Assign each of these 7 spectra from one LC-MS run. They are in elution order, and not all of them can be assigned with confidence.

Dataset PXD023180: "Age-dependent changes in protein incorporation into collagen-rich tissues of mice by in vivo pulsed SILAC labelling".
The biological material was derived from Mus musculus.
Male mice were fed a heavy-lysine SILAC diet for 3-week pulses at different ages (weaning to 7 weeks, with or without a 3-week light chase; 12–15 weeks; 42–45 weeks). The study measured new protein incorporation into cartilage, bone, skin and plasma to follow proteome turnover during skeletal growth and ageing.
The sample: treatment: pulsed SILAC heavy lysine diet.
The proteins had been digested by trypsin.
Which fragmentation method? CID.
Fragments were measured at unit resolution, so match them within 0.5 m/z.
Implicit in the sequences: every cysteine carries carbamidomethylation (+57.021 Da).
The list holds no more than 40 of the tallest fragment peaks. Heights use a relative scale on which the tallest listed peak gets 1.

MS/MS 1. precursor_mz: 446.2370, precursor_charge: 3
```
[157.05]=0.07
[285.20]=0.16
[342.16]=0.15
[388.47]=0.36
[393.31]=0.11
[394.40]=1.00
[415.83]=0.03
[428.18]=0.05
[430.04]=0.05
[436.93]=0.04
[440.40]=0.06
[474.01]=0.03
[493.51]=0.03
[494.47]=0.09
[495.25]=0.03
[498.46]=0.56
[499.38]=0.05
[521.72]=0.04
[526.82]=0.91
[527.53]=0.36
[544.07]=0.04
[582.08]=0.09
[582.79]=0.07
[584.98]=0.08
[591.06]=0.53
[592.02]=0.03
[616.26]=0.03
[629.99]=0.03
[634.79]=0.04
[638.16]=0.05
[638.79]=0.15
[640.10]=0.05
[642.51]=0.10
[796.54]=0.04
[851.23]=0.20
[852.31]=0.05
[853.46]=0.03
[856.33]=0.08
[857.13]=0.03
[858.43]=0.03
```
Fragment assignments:
- 393.31: y8^2
- 498.46: y10^2
- 526.82: y11^2
- 591.06: y12^2
- 394.40: y12^3
- 285.20: b3
- 342.16: b4
- 582.08: b13^2 or y12-18^2
Best hit: GVQGPP[+15.9949]GPTGKP[+15.9949]GR, 35%
Measured neutral mass: 1335.689 Da

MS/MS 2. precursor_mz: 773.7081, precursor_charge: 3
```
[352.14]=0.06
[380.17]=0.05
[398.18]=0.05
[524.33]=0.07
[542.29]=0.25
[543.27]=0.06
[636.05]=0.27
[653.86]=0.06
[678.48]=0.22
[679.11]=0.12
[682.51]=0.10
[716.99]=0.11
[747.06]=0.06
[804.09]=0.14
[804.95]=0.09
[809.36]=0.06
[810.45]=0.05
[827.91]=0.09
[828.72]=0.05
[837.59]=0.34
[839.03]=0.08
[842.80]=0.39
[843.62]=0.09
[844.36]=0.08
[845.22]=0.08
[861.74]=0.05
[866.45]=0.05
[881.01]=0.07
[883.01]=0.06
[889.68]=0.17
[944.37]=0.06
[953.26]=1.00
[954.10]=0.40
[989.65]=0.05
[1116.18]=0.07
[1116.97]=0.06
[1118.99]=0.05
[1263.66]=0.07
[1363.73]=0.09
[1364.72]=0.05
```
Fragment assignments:
- 542.29: y6
- 653.86: y15^2
- 804.09: y18^2
- 953.26: y21^2
- 636.05: y21^3
- 678.48: y23^3
- 716.99: y24^3
- 889.68: b20^2
- 682.51: b23^3
- 524.33: y6-18
- 398.18: b5-17
- 543.27: y6 iso1
Best hit: GNDGAP[+15.9949]GKNGERGGP[+15.9949]GGPGLP[+15.9949]GPAGK, 35%
Measured neutral mass: 2318.102 Da

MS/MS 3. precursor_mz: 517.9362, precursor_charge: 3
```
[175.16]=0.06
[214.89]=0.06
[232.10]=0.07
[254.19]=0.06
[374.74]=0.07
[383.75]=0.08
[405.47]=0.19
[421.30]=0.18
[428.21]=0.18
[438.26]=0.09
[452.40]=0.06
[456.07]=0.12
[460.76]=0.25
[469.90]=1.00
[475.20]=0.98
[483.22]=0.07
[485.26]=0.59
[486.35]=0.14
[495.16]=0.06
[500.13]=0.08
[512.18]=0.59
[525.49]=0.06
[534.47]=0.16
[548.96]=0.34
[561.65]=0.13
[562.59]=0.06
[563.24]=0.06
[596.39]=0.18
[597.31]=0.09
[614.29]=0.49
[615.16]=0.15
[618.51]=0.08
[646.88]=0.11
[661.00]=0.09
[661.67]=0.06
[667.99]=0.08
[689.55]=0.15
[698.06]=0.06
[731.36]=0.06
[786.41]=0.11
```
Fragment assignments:
- 175.16: y1
- 232.10: y2
- 428.21: y4
- 485.26: y5
- 614.29: y6
- 786.41: y8
- 548.96: y11^2
- 475.20: y14^3
- 383.75: b7^2
- 469.90: b9^2
- 534.47: b10^2
- 563.24: b11^2
- 661.00: b13^2
- 689.55: b14^2
- 438.26: b4-18
- 495.16: b5-18
- 374.74: b7-18^2
- 460.76: b9-18^2
- 456.07: y13^3 or b4
- 512.18: precursor-18^3
- 486.35: y5 iso1
- 615.16: y6 iso1
Best hit: EGIRGPRGDQ[+0.9840]GPVGR, 99%
Protein match: Collagen alpha-2(I) chain (Col1a2, Q01149)
Measured neutral mass: 1550.787 Da

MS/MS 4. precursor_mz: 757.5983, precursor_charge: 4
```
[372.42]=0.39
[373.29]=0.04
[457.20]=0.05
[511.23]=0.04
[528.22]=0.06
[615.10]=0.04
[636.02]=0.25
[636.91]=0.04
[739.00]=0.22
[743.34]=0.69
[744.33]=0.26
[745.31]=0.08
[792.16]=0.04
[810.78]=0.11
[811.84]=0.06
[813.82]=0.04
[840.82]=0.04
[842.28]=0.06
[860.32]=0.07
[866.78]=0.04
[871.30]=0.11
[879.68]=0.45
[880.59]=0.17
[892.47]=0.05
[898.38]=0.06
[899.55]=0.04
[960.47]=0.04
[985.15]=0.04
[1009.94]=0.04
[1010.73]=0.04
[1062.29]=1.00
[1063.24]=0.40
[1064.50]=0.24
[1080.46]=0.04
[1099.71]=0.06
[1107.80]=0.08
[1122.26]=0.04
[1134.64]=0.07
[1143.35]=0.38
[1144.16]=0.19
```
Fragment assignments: no ion series assigned
Best hit: no confident match
Measured neutral mass: 3026.364 Da

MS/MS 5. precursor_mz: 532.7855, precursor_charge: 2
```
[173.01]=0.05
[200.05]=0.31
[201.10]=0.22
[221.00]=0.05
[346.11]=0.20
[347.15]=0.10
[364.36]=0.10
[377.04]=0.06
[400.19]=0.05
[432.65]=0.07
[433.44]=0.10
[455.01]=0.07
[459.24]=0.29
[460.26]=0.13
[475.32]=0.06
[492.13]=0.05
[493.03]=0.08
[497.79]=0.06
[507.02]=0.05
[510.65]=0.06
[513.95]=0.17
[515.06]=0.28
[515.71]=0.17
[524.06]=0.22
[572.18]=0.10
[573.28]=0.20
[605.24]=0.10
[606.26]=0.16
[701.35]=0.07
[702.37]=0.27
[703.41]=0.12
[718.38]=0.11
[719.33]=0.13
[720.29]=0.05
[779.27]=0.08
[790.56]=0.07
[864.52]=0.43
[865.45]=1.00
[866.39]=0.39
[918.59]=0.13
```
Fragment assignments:
- 459.24: y4
- 572.18: y5
- 864.52: y7
- 432.65: y7^2
- 364.36: b3
- 493.03: b4
- 606.26: b5
- 719.33: b6
- 790.56: b7
- 918.59: b8
- 475.32: b4-18
- 702.37: b6-17
- 173.01: a2
- 346.11: y3 or b3-18
- 524.06: precursor-18^2
- 703.41: b6-17 iso1
- 720.29: b6 iso1
Best hit: AQ[+0.9840]YELIAQK, 40%; AQ[+0.9840]YEIIAQK, 40%; AQYELIAQ[+0.9840]K, 20%
Measured neutral mass: 1063.556 Da

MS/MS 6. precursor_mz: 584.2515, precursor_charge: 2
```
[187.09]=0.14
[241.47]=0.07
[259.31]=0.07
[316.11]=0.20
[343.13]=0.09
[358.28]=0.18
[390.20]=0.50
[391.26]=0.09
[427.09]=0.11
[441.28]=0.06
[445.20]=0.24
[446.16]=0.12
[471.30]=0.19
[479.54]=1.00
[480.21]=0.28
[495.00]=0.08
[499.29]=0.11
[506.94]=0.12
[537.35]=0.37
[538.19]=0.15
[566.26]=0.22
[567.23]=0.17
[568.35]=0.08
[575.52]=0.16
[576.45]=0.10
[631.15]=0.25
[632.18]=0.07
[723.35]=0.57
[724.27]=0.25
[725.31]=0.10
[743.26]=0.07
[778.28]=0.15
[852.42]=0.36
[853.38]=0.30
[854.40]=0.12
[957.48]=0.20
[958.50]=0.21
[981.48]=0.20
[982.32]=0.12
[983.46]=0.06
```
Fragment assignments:
- 390.20: y3
- 537.35: y4
- 723.35: y5
- 852.42: y6
- 981.48: y7
- 187.09: b2
- 316.11: b3
- 445.20: b4
- 631.15: b5
- 778.28: b6
- 427.09: b4-18 or y6^2
- 575.52: precursor-18^2
- 391.26: y3 iso1
- 538.19: y4 iso1
- 632.18: b5 iso1
- 724.27: y5 iso1
- 982.32: y7 iso1
Best hit: DAEEWFNQ[+0.9840]K, 75%; DAEEWFN[+0.9840]QK, 25%
The fragments leave the site open.
Protein match: Keratin, type I cytoskeletal 10 (Krt10, P02535)
Measured neutral mass: 1166.488 Da

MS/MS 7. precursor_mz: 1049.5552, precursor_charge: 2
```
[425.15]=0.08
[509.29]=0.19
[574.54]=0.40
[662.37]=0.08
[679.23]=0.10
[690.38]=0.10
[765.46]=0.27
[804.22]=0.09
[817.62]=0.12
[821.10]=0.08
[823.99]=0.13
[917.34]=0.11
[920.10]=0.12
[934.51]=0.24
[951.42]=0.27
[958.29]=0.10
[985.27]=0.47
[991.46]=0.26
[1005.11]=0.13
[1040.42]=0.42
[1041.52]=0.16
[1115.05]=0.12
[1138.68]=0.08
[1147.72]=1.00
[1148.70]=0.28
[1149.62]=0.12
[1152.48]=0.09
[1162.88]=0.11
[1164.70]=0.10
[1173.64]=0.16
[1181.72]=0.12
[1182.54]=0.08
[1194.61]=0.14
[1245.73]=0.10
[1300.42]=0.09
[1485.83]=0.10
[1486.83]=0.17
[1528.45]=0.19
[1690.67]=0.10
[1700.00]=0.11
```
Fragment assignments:
- 934.51: y10
- 1147.72: y12
- 574.54: y12^2
- 765.46: y16^2
- 1700.00: y18
- 985.27: y21^2
- 951.42: b10
- 1164.70: b12
- 1245.73: y13-17
- 1040.42: precursor-18^2
- 1148.70: y12 iso1
Best hit: EGP[+15.9949]VGLPGIDGRP[+15.9949]GPIGPAGPR, 20%; EGPVGLP[+15.9949]GIDGRP[+15.9949]GPIGPAGPR, 10%
The fragments leave the site open.
Measured neutral mass: 2097.096 Da